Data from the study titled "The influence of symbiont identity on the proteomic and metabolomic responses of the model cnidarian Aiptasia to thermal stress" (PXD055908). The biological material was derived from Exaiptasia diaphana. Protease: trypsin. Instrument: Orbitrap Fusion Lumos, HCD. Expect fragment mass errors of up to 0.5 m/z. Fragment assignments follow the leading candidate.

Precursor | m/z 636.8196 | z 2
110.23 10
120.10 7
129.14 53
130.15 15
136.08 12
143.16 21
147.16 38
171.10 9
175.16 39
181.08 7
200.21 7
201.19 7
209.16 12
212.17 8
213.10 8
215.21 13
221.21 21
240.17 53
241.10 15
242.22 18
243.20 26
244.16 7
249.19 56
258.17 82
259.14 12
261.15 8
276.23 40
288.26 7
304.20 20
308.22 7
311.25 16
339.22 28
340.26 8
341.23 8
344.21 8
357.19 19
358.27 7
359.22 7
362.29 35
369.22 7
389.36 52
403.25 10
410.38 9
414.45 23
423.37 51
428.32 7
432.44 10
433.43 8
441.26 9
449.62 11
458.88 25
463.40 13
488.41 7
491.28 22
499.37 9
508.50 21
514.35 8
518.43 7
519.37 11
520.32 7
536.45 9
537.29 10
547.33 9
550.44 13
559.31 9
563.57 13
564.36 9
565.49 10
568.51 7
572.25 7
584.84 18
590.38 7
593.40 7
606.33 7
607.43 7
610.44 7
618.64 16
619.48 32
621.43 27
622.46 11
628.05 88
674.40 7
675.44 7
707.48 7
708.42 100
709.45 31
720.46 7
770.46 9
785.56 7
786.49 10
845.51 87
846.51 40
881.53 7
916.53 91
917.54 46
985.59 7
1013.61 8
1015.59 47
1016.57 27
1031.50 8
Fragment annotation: 110.23: H immonium; 120.10: F immonium; 175.16: y1; 240.17: b2-H2O; 258.17: b2; 304.20: y2; 311.25: y5(2+); 339.22: b3-H2O; 357.19: b3; 358.27: b3 iso1; 362.29: b7(2+); 403.25: y3; 423.37: y7(2+); 428.32: b4; 458.88: y8(2+); 508.50: y9(2+); 537.29: a5; 547.33: b5-H2O; 550.44: y4; 621.43: y5; 622.46: y5 iso1; 628.05: precursor-H2O(2+); 708.42: y6; 709.45: y6 iso1; 845.51: y7; 846.51: y7 iso1; 916.53: y8; 917.54: y8 iso1; 1015.59: y9; 1016.57: y9 iso1
Proposed sequence: EQVAHSAFVER, near certain, 99%
Modifications: none
Formula: C55H85N17O18
Mass error: -0.9 ppm
Cleavages seen: 9 of 10
Protein's organism: Exaiptasia diaphana
Order not shown by the fragments: E1-Q2